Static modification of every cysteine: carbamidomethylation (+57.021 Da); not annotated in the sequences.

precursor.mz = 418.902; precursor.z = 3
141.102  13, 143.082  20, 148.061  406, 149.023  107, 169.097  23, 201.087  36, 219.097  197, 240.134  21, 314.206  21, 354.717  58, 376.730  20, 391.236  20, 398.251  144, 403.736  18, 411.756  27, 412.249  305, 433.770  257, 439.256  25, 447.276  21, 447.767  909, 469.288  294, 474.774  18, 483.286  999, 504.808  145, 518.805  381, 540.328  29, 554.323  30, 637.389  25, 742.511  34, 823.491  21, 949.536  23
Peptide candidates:
  RRAVATPAAAAAE (99%)
Bonds covered: 6 of 12
Source protein: Large neutral amino acids transporter small subunit 1 (Slc7a5, Q9Z127)
Position in protein: 8-20
Organism: Mus musculus
Measured neutral mass: 1253.684 Da
Residues whose order the peaks leave open: R1-P7
Matched peaks: 141.102 [internal-PA-CO], 143.082 [internal-AA], 148.061 [y1], 169.097 [internal-PA], 201.087 [y2-H2O], 219.097 [y2], 240.134 [internal-PAA], 376.730 [b7++], 398.251 [internal-RAVA], 403.736 [b8-NH3++], 412.249 [b8++], 439.256 [b9-NH3++], 447.767 [b9++], 474.774 [b10-NH3++], 483.286 [b10++], 518.805 [b11++], 554.323 [b12++], 637.389 [b6-H2O], 823.491 [b8]

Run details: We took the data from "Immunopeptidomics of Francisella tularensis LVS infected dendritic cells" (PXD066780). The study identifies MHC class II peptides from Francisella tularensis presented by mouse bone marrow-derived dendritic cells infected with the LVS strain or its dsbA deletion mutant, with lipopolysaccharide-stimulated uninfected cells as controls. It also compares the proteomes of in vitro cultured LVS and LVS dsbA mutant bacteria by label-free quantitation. These are peptides measured without any protease digest. These spectra were measured on Q Exactive.